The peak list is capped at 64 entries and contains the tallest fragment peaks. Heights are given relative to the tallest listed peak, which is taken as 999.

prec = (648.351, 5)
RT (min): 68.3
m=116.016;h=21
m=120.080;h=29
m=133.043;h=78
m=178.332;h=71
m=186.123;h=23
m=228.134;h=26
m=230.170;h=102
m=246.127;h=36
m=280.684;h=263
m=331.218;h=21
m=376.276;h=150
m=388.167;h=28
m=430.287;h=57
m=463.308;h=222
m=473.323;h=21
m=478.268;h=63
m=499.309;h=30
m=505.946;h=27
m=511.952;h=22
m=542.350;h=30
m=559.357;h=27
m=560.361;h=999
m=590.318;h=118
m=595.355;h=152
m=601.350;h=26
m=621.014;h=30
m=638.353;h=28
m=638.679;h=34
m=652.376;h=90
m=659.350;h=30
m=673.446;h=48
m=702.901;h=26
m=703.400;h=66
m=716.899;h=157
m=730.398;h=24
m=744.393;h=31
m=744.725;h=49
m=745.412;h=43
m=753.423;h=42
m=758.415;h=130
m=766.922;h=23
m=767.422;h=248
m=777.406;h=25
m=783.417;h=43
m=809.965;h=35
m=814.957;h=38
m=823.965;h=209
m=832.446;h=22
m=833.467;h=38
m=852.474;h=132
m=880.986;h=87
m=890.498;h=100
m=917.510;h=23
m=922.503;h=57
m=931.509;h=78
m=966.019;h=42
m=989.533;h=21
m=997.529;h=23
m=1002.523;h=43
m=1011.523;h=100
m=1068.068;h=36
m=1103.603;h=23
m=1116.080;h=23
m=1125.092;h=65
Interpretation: [TMT6plex]-TVC[Carbamidomethyl]IEK[TMT6plex]NETLGGTC[Carbamidomethyl]LNVGC[Carbamidomethyl]IPSK[TMT6plex] 99%
PTMs: a TMT 6/10/11-plex tag on the N-terminus, carbamidomethylation on C3, a TMT 6/10/11-plex tag on K6, carbamidomethylation on C14, carbamidomethylation on C19 and a TMT 6/10/11-plex tag on K23 | Formula: C129[13C]12H240N33[15N]3O43S3 | Theoretical neutral mass: 3236.7176 Da | Explained intensity: 81% | Bonds covered: 21 of 22 | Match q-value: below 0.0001 | Protein match: Dihydrolipoyl dehydrogenase, mitochondrial (DLD, P09622) | Protein positions: 67-89 | Residues whose order the peaks leave open: G18-C19
Fragment assignments: 133.043 -> imm(C(cam)); 228.134 -> int. LN; 230.170 -> intact tag; 280.684 -> y3++; 331.218 -> b1; 376.276 -> y1; 388.167 -> int. C[Carbamidomethyl]LN; 430.287 -> b2; 463.308 -> y2; 542.350 -> y3-H2O; 560.361 -> y3; 590.318 -> b3; 595.355 -> b6++; 601.350 -> int. EK[TMT6plex]N; 652.376 -> b7++; 673.446 -> y4; 703.400 -> b4; 716.899 -> b8++; 730.398 -> int. EK[TMT6plex]NE; 758.415 -> b9-H2O++; 767.422 -> b9++; 814.957 -> b10-H2O++; 823.965 -> b10++; 832.446 -> b5; 852.474 -> b11++; 880.986 -> b12++; 890.498 -> y6; 922.503 -> b13-H2O++; 931.509 -> b13++; 1002.523 -> b14-H2O++; 1011.523 -> b14++; 1068.068 -> b15++; 1103.603 -> y8; 1116.080 -> b16-H2O++; 1125.092 -> b16++

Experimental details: Source species: Homo sapiens. The protease used was trypsin. The instrument in this experiment was Orbitrap Fusion Lumos; ions were fragmented by HCD.